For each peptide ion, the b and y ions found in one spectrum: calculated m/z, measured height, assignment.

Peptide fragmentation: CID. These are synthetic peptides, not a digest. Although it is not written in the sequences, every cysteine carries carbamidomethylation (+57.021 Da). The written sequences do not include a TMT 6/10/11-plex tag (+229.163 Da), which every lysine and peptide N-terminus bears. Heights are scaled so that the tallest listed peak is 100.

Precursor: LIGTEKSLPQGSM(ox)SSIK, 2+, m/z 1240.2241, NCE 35
376.276(10) (y1)
663.424(10) (y4)
743.450(10) (b5)
954.513(10) (y7)
1012.559(10) (y15^2)
1069.101(10) (y16^2)
1100.708(20) (b6)
1179.624(80) (y9)
1187.740(30) (b7)
1300.824(100) (b8)
1379.740(20) (y11)
1525.935(20) (b10)
1736.998(10) (y12)

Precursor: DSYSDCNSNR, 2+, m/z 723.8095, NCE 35
289.162(1) (y2)
345.197(18) (b1)
376.194(3) (y3)
426.667(5) (y7^2)
432.229(6) (b2)
490.237(4) (y4)
508.199(2) (y8^2)
595.292(13) (b3)
650.267(86) (y5)
682.325(14) (b4)
765.294(3) (y6)
797.352(100) (b5)
852.326(9) (y7)
957.382(7) (b6)
1015.390(5) (y8)
1071.425(6) (b7)
1102.422(24) (y9)
1158.457(4) (b8)
1272.500(10) (b9)

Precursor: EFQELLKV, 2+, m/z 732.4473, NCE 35
359.213(13) (b1)
475.344(19) (y2)
479.810(2) (y6^2)
506.281(10) (b2)
588.428(17) (y3)
634.340(22) (b3)
673.908(100) (b7^2)
701.512(32) (y4)
763.382(18) (b4)
830.555(10) (y5)
876.466(14) (b5)
958.613(9) (y6)
989.551(13) (b6)
1105.682(18) (y7)

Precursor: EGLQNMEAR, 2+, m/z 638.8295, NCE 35
246.156(48) (y2)
359.213(15) (b1)
375.199(3) (y3)
416.234(6) (b2)
506.239(5) (y4)
529.318(16) (b3)
620.282(10) (y5)
657.377(19) (b4)
748.341(8) (y6)
771.420(23) (b5)
861.425(5) (y7)
902.460(19) (b6)
918.446(37) (y8)
1031.503(100) (b7)
1102.540(21) (b8)